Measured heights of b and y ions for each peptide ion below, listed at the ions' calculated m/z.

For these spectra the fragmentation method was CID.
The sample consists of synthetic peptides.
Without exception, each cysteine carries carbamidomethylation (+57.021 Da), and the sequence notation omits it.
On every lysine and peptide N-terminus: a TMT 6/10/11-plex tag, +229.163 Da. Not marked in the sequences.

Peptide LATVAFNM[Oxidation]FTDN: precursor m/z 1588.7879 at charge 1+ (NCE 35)
> 515.339 0.08 <b3+>
> 614.407 0.25 <b4+>
> 685.445 0.31 <b5+>
> 757.282 0.01 <y6+>
> 832.513 0.36 <b6+>
> 904.351 0.01 <y7+>
> 946.556 0.30 <b7+>
> 975.388 0.02 <y8+>
> 1074.456 0.01 <y9+>
> 1093.591 0.21 <b8+>
> 1175.504 0.02 <y10+>
> 1240.660 0.19 <b9+>
> 1246.541 0.03 <y11+>
> 1341.707 0.16 <b10+>
> 1456.734 1.00 <b11+>

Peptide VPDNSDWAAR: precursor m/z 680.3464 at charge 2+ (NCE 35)
> 317.193 0.01 <y3+>
> 329.239 0.46 <b1+>
> 503.272 0.82 <y4+>
> 516.231 0.02 <y9++>
> 541.318 0.37 <b3+>
> 618.299 0.02 <y5+>
> 655.361 0.04 <b4+>
> 705.331 0.04 <y6+>
> 742.393 0.02 <b5+>
> 819.374 0.44 <y7+>
> 857.420 0.67 <b6+>
> 934.401 0.02 <y8+>
> 1031.454 1.00 <y9+>
> 1043.500 0.03 <b7+>
> 1114.537 0.04 <b8+>
> 1185.574 0.06 <b9+>

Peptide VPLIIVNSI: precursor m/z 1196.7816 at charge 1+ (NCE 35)
> 426.291 0.03 <b2+>
> 539.375 0.24 <b3+>
> 545.329 0.02 <y5+>
> 652.460 0.72 <b4+>
> 658.413 0.02 <y6+>
> 765.544 1.00 <b5+>
> 864.612 0.99 <b6+>
> 868.550 0.60 <y8+>
> 978.655 0.78 <b7+>
> 1065.687 0.55 <b8+>

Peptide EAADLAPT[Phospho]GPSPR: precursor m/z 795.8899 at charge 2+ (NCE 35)
> 272.172 0.05 <y2+>
> 359.213 0.06 <b1+>
> 430.250 0.13 <b2+>
> 431.695 0.01 <y8++>
> 456.257 0.05 <y4+>
> 488.237 0.05 <y9++>
> 501.287 0.11 <b3+>
> 513.278 1.00 <y5+>
> 581.269 0.07 <y11++>
> 616.314 0.72 <b4+>
> 616.787 0.14 <y12++>
> 694.292 0.15 <y6+>
> 729.398 0.37 <b5+>
> 800.435 0.20 <b6+>
> 862.382 0.08 <y8+>
> 897.488 0.06 <b7+>
> 975.466 0.27 <y9+>
> 1078.502 0.07 <b8+>
> 1090.493 0.03 <y10+>
> 1135.523 0.03 <b9+>
> 1161.530 0.03 <y11+>
> 1232.576 0.06 <b10+>
> 1319.608 0.02 <b11+>
> 1416.661 0.08 <b12+>

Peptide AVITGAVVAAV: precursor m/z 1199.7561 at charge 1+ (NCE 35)
> 400.276 0.05 <b2+>
> 513.360 0.08 <b3+>
> 614.407 0.08 <b4+>
> 671.429 0.09 <b5+>
> 742.466 0.35 <b6+>
> 841.534 0.76 <b7+>
> 940.603 0.91 <b8+>
> 1011.640 1.00 <b9+>
> 1082.677 0.97 <b10+>

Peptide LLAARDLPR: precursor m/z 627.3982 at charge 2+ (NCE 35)
> 272.172 0.04 <y2+>
> 343.254 0.04 <b1+>
> 385.256 0.77 <y3+>
> 435.274 0.05 <b6++>
> 456.338 0.04 <b2+>
> 491.816 0.03 <b7++>
> 500.283 0.08 <y4+>
> 527.375 0.03 <b3+>
> 540.342 0.05 <b8++>
> 598.413 0.05 <b4+>
> 727.421 0.02 <y6+>
> 754.514 0.06 <b5+>
> 798.458 0.03 <y7+>
> 869.541 1.00 <b6+>
> 911.542 0.01 <y8+>
> 982.625 0.07 <b7+>
> 1079.677 0.04 <b8+>

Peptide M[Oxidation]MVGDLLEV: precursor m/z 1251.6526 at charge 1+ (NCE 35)
> 377.206 0.02 <b1+>
> 508.246 0.05 <b2+>
> 607.315 0.14 <b3+>
> 664.336 0.05 <b4+>
> 744.414 0.01 <y7+>
> 779.363 0.73 <b5+>
> 875.454 0.03 <y8+>
> 892.447 0.40 <b6+>
> 1005.531 0.75 <b7+>
> 1134.574 1.00 <b8+>